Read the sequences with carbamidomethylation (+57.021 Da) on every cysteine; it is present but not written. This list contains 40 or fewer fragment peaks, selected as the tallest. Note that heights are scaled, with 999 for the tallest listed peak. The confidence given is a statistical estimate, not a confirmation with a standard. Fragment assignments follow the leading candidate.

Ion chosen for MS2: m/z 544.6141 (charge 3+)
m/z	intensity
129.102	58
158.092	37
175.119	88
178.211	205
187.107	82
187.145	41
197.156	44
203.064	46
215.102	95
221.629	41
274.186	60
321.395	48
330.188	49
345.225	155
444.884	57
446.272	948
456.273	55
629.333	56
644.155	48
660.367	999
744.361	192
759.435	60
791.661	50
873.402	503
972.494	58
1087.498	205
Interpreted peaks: 175.12: y1 +R, 274.19: y2 +V, 345.23: y3 +A, 446.27: y4 +T, 660.37: y6 +DV, 759.44: y7 +V, 629.33: b5, 744.36: b6 +D, 873.40: b7 +E, 1087.50: b9 +VD, 158.09: y1-NH3, 187.11: int VD-CO, 215.10: int VD
Call: VPIEW[+3.9949]DEVDVTAVR, 0.80 / another sequence or form, 0.20

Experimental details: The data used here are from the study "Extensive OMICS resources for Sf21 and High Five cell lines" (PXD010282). Species listed for the study: Spodoptera frugiperda and Trichoplusia ni. Proteolysis: trypsin. Multiply charged fragments may be listed at their singly charged m/z, since the data were charge-deconvoluted.